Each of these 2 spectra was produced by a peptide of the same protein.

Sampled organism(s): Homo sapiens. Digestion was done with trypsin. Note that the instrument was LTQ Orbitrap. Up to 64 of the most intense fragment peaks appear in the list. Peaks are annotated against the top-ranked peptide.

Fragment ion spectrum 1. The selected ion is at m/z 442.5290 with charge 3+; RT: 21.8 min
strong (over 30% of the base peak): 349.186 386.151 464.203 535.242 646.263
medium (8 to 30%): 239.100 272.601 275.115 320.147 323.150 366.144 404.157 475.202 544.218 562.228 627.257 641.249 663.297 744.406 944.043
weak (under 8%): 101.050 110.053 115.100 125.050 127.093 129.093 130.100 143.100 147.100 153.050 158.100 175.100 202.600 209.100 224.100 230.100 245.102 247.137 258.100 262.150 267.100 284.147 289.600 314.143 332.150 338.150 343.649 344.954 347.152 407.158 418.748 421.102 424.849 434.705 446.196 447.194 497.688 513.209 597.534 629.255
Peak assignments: 262.150 = y2 +SR; 349.186 = y3 +S; 464.203 = y4 +D; 535.242 = y5 +A; 475.202 = b4; 562.228 = b5 +S; 663.297 = b6 +T; 332.150 = b6^2; 446.196 = y4-18; 646.263 = y6-17; 323.150 = y6-18^2; 386.151 = b3-18; 544.218 = b5-18
Candidate peptides:
* HHEASTQADSSR, 0.99

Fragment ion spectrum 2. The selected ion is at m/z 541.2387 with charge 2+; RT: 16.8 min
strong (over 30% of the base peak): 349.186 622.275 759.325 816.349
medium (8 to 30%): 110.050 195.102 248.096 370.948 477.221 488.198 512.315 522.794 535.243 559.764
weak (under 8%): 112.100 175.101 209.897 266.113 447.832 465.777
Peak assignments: 349.186 = y3 +SSR; 535.243 = y5 +AD; 622.275 = y6 +S; 759.325 = y7 +H; 816.349 = y8 +G; 477.221 = y9^2 +H
Candidate peptides:
* AGHGHSADSSR, 0.99

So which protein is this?
Filaggrin (FLG, P20930).